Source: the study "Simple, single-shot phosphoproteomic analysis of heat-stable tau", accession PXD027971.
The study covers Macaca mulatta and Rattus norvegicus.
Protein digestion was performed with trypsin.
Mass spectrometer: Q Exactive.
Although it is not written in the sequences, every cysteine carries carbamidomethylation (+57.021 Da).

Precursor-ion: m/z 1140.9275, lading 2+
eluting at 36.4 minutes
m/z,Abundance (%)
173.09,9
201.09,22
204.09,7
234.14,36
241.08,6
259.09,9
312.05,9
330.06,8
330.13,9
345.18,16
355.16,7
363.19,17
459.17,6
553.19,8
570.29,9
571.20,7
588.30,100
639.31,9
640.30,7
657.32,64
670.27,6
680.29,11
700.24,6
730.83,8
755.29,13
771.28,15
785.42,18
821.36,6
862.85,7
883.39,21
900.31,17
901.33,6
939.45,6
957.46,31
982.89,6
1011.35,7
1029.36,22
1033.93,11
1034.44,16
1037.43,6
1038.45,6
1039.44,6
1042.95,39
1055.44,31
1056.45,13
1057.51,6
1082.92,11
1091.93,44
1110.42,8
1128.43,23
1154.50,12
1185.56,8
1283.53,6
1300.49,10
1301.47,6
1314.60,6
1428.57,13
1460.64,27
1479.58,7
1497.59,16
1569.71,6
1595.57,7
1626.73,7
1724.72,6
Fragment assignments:
* 173.09 = a2
* 201.09 = b2
* 234.14 = y2
* 241.08 = int. EE-18
* 259.09 = int. EE
* 330.13 = b3
* 345.18 = y3-18
* 355.16 = int. PQE
* 363.19 = y3
* 459.17 = b4
* 570.29 = y5-18
* 588.30 = y5
* 657.32 = y6-98
* 755.29 = y6
* 771.28 = b8-98
* 785.42 = y7-98
* 862.85 = y16-98(2+)
* 883.39 = y7
* 957.46 = y9-98
* 1029.36 = b10-98
* 1037.43 = y9-18
* 1055.44 = y9
* 1091.93 = prec-98(2+)
* 1128.43 = b11-98
* 1154.50 = y10
* 1314.60 = y12-98
* 1428.57 = b14-98
* 1595.57 = b15-98
Interpretation: AEEEGGS[Phospho]EEEVGDKS[Phospho]PQESK
Est. probability: 0.99
Mods: phosphorylation on S7 and phosphorylation on S15
Formula: C84H135N23O47P2
Precursor error: +2.1 ppm
Matched intensity: 62%
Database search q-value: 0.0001
Neutral mass: 2279.840 Da
Order taken from the database: A1-E2, G5-E10, G12-D13, P16-Q17, S19-K20